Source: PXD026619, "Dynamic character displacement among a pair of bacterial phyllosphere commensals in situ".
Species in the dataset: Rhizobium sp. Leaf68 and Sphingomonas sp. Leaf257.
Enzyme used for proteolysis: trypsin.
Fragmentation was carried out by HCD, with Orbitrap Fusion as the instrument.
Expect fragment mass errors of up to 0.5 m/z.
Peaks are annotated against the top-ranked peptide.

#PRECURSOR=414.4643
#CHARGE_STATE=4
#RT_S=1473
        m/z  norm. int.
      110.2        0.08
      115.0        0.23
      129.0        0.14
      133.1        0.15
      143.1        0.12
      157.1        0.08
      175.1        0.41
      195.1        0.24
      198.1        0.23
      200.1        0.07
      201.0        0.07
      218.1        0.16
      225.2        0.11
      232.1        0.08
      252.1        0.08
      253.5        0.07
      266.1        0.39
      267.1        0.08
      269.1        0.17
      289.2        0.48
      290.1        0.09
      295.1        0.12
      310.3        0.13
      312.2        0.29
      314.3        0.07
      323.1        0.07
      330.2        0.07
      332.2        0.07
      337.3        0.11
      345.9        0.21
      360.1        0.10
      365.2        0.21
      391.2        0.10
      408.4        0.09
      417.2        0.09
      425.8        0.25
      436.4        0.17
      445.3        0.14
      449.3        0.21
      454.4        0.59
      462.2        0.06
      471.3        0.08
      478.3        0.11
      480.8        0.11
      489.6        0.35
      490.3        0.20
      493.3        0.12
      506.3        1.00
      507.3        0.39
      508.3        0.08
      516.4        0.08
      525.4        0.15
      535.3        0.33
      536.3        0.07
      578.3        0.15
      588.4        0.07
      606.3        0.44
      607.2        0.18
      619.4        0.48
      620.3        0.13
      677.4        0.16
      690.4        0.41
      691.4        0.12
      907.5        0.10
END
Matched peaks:
y1: 175.1
y2: 312.2
y3: 449.3
y3++: 225.2
y4: 506.3
y5: 619.4
y5++: 310.3
y6: 690.4
y6++: 345.9
y7++: 425.8
y8: 907.5
y8++: 454.4
y9++: 489.6
y10++: 525.4
b2: 195.1
b3: 266.1
b4: 365.2
b5: 478.3
b6: 535.3
b7: 606.3
b8: 677.4
y2-NH3: 295.1
y10-H2O++: 516.4
b7-H2O: 588.4
b8-H2O++: 330.2
a4: 337.3
a7: 578.3
y4 iso1: 507.3
b6 iso1: 536.3
b7 iso1: 607.2
y5 iso1: 620.3
y6 iso1: 691.4
Leading candidate: GHAVLGAAAGC(cam)AIGHHR (0.99)
Formula: C69H111N27O19S
Precursor mass error: +0.6 ppm
Intensity explained: 67%
Cleavages seen: 15 of 16
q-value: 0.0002